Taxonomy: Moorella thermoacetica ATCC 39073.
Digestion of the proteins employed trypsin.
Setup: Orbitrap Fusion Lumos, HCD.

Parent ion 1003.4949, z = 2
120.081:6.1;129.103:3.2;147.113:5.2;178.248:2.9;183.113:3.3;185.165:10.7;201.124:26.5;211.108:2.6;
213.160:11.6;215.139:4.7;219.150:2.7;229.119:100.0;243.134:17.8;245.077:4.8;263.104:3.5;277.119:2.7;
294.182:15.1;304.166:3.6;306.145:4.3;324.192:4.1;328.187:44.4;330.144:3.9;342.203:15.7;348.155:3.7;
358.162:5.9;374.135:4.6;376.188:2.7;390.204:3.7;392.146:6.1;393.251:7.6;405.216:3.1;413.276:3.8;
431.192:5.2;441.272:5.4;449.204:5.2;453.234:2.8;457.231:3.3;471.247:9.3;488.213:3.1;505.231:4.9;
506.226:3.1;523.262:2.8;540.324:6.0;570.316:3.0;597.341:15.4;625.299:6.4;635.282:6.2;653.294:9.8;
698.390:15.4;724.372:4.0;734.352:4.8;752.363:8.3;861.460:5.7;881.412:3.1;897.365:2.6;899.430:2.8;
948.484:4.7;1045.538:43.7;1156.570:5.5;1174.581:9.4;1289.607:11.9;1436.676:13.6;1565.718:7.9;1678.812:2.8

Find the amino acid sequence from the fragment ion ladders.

With m/z 1003.4949 and charge 2+, the precursor has a neutral mass of 2004.975 Da.

Stepping through the y ions from the C-terminus, beginning from water plus a proton (19.018):
y1 147.113: +128.095 = K
y2 294.182: +147.069 = F
y3 393.251: +99.069 = V
y4 540.324: +147.073 = F
y5 597.341: +57.017 = G
y6 698.390: +101.049 = T
y7 861.460: +163.070 = Y
y8 948.484: +87.024 = S
y9 1045.538: +97.054 = P
y10 1174.581: +129.043 = E
y11 1289.607: +115.026 = D
y12 1436.676: +147.069 = F
y13 1565.718: +129.042 = E
y14 1678.812: +113.094 = L/I
Final y -> MH+: 327.17 = an unread stretch

With a proton (1.007) as the starting point, the b ladder from the N-terminus reads:
b2 229.119: +228.112 = maybe D + L/I, or E + V, or M + P; order not shown
b3 328.187: +99.068 = V
b4 441.272: +113.085 = L/I
b5 570.316: +129.044 = E

Together the steps give (228.112 Da)VLEFDEPSYTGFVFK, with each open stretch written as its mass. L is written for L/I.

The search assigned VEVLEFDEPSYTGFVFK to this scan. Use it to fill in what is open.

228.112 Da is VE, whose residues add up to 228.111.
The peptide's calculated mass is 2004.972 Da.

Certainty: 99%
Assigned peaks: 229.119 [b2], 328.187 [b3], 1045.538 [y9], 201.124 [a2], 243.134 [internal LE], 342.203 [internal EVL], 597.341 [y5], 698.390 [y6], 294.182 [y2], 1436.676 [y12], 1289.607 [y11], 213.160 [internal VL], 185.165 [internal VL-28], 653.294 [internal PSYTGF], 1174.581 [y10], 471.247 [internal EVLE], 1565.718 [y13], 393.251 [y3], 392.146 [internal EFD], 120.081 [immonium F], 540.324 [y4], 861.460 [y7], 1156.570 [y10-18], 441.272 [b4], 449.204 [internal PSYT], 147.113 [y1], 505.231 [internal LEFD], 245.077 [internal DE], 215.139 [internal LE-28], 948.484 [y8], 374.135 [internal EFD-18], 306.145 [internal TGF], 324.192 [internal EVL-18], 330.144 [internal PSY-18], 413.276 [a4], 348.155 [internal PSY], 390.204 [internal LEF], 304.166 [internal GFV], 263.104 [internal FD], 129.103 [y1-18], 405.216 [internal TGFV], 506.226 [internal PSYTG], 570.316 [b5], 1678.812 [y14], 277.119 [internal EF], 211.108 [b2-18]